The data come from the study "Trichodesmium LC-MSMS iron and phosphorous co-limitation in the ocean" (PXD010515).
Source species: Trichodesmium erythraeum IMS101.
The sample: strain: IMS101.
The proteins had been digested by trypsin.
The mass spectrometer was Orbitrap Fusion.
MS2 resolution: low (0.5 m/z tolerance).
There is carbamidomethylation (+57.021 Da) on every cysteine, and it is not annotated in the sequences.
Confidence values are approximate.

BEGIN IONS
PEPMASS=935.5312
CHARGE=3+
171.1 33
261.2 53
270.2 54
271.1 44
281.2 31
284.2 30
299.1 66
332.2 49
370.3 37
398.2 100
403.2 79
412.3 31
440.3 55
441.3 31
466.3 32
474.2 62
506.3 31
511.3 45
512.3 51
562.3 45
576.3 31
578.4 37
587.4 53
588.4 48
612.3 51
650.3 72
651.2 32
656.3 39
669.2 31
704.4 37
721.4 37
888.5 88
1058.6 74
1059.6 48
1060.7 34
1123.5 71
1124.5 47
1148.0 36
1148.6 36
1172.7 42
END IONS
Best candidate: GIVIGAPPSTGPIATTAEIGISTILAAANK
Conf.: 90%
Not ruled out: none in contention
Modified residues: none
Calculated mass: 2803.5695 Da
Error: +0.8 ppm
Matched intensity: 38%
Backbone bonds with an ion: 11 of 29
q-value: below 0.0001
Source protein: Flavin reductase-like, FMN-binding (Tery_0302, Q119P3)
Location: 316-345
Order not shown by the fragments: G1-I2, I4-G5, P7-I19, G20-I21, S22-I24, N29-K30
Peak assignments: [(171.1, "b(2)"), (261.2, "y(2)"), (270.2, "b(3)"), (332.2, "y(3)"), (403.2, "y(4)"), (440.3, "b(5)"), (474.2, "y(5)"), (511.3, "b(6)"), (587.4, "y(6)"), (888.5, "y(9)"), (1058.6, "y(11)"), (1059.6, "y(11) 13C"), (1148.0, "y(24) 2+")]